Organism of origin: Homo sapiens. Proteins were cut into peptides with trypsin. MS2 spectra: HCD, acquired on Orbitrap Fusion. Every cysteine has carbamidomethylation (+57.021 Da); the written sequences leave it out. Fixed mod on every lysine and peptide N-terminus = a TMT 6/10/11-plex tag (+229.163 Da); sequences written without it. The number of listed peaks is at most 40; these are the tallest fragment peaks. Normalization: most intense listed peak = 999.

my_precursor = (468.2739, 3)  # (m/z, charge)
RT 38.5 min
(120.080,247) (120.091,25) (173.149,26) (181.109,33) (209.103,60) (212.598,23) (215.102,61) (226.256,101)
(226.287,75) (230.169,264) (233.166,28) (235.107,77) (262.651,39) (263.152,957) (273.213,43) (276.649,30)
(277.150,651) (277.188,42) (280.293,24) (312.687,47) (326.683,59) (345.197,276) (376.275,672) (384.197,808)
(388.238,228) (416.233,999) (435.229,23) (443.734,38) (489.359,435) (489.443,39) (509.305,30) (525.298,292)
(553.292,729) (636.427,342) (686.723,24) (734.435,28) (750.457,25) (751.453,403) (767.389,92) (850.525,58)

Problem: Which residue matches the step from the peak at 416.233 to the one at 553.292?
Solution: The gap amounts to 137.059; the matching residue is histidine (H) at residue mass 137.059.

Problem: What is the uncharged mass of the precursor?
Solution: Mass (neutral) 1401.800 Da, computed as (m/z − 1.00728) × 3.

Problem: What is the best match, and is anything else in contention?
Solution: DAHVDFLK [very high, 99%]

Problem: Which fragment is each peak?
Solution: b2 416.233; b5++ 384.197; b3 553.292; y1 376.275; b3++ 277.150; y2 489.359; y4 751.453; y3 636.427; a3 525.298; b1 345.197; tag ion 230.169; F immonium 120.080; a2 388.238; b5 767.389; VD internal 215.102; AH internal 209.103; b4++ 326.683; y5 850.525; AH-CO internal 181.109